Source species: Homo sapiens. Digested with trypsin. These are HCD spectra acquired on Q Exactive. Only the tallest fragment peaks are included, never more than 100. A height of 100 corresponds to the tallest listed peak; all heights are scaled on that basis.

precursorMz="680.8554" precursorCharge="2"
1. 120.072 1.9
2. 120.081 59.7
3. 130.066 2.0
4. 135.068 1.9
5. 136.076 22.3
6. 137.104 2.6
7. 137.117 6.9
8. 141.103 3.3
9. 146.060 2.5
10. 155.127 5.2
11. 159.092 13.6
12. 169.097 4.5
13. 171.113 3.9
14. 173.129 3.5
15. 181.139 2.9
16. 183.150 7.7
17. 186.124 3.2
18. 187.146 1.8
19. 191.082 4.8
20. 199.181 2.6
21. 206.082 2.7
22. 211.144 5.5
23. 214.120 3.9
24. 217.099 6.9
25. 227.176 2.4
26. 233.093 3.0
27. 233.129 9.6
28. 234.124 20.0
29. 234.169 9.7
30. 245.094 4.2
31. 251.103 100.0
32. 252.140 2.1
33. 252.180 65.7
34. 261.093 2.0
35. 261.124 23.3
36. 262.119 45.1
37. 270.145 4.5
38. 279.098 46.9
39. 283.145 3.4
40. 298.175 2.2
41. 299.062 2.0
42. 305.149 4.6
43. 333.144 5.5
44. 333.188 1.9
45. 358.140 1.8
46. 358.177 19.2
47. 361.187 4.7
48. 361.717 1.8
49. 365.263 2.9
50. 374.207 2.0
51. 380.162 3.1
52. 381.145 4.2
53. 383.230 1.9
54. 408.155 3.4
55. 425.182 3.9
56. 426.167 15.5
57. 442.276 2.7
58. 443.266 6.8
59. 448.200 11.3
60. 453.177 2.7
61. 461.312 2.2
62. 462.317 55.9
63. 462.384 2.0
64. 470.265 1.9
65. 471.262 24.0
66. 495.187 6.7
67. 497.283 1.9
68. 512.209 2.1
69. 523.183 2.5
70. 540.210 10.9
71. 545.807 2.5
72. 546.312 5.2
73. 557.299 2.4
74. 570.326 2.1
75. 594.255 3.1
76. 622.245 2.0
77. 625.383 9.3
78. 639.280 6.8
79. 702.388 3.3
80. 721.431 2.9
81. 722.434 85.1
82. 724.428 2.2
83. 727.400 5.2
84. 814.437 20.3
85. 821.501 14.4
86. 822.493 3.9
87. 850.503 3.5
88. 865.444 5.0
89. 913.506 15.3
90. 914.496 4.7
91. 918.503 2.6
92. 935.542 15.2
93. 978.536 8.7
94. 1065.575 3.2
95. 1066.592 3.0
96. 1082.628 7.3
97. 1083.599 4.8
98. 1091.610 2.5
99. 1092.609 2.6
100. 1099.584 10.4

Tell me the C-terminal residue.
Lysine, written K.

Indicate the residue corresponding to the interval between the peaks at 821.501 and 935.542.
Peak-to-peak difference 114.041; matches asparagine (N), residue mass 114.043.

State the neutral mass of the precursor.
The neutral mass is 1359.696 Da, from (m/z − 1.00728) × 2.

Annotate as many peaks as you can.
155.127 is y1 +K(+8), 252.180 is y2 +P, 365.263 is y3 +L, 462.317 is y4 +P, 625.383 is y5 +Y, 722.434 is y6 +P, 361.717 is y6++, 821.501 is y7 +V, 935.542 is y8 +N, 279.098 is b2 +DY, 426.167 is b3 +F, 540.210 is b4 +N, 639.280 is b5 +V, 137.117 is y1-H2O, 234.169 is y2-H2O, 408.155 is b3-H2O, 523.183 is b4-NH3, 622.245 is b5-NH3, 251.103 is a2, 183.150 is PL-CO internal, 186.124 is NV-CO internal, 211.144 is PL internal, 214.120 is NV internal, 233.129 is PY-CO internal, 234.124 is FN-CO internal, 261.124 is PY internal, 262.119 is FN internal, 358.177 is PYP internal, 361.187 is FNV internal, 374.207 is YPL internal, 425.182 is YFN internal, 471.262 is PYPL internal, 120.081 is imm(F), 136.076 is imm(Y)

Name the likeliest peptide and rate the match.
DYFNVPYPLPK(+8)
Reliability: very strong

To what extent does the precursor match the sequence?
Against the calculated m/z of 680.8550, the error is +0.6 ppm.